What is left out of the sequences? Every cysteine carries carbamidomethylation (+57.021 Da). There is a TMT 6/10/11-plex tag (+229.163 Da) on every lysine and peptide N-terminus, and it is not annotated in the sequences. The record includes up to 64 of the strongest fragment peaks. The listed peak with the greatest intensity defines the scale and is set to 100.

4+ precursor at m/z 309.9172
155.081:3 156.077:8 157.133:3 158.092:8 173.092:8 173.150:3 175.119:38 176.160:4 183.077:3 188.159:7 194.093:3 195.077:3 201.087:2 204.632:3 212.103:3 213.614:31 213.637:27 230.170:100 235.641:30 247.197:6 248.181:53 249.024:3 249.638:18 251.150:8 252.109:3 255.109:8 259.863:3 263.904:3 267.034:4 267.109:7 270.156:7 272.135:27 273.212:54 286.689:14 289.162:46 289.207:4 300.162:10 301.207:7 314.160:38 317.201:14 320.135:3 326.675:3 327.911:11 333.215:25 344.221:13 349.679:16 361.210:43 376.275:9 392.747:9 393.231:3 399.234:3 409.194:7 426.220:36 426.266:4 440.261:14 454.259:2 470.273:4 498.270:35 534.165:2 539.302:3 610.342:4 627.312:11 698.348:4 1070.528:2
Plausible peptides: {"MHEALHNR": "99%"}
Chemical formula: C49[13C]4H86N17[15N]O14S | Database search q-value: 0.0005 | Protein: Immunoglobulin heavy constant gamma 3 (IGHG3, P01860) | Protein positions: 358-365 | Neutral mass: 1235.640 Da | Cleavage: one end was not made by the enzyme
Identified fragments:
155.081 3 none
156.077 8 none
157.133 3 none
158.092 8 y1-NH3
173.092 8 EA-CO internal
173.150 3 none
175.119 38 y1
176.160 4 none
183.077 3 EA-H2O internal
188.159 7 none
194.093 3 none
195.077 3 none
201.087 2 EA internal
204.632 3 none
212.103 3 none
213.614 31 y3++
213.637 27 none
230.170 100 cleaved tag
235.641 30 none
247.197 6 none
248.181 53 none
249.024 3 none
249.638 18 b2++
251.150 8 LH internal
252.109 3 HN internal
255.109 8 none
259.863 3 none
263.904 3 none
267.034 4 none
267.109 7 HE internal
270.156 7 y4++
272.135 27 y2-NH3
273.212 54 none
286.689 14 none
289.162 46 y2
289.207 4 none
300.162 10 none
301.207 7 none
314.160 38 b3++
317.201 14 none
320.135 3 none
326.675 3 none
327.911 11 none
333.215 25 a1
344.221 13 none
349.679 16 b4++
361.210 43 b1
376.275 9 none
392.747 9 none
393.231 3 none
399.234 3 none
409.194 7 y3-NH3
426.220 36 y3
426.266 4 none
440.261 14 none
454.259 2 none
470.273 4 a2
498.270 35 b2
534.165 2 none
539.302 3 y4
610.342 4 y5
627.312 11 b3
698.348 4 b4
1070.528 2 none

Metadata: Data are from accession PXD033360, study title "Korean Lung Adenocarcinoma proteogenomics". Material from Homo sapiens was analysed. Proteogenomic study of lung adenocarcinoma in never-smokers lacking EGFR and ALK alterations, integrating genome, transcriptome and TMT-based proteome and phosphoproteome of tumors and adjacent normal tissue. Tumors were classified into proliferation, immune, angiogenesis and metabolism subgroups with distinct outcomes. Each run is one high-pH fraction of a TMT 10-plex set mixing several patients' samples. Conditions of this sample: material: lung tissue; clinical group: never-smoker lung adenocarcinoma without EGFR or ALK alteration; extract: tryptic peptides, high-pH reversed-phase fraction, global proteome; fraction: 12. Digestion protease: trypsin. The peptide ions were fragmented by HCD; the mass spectrometer was Q Exactive.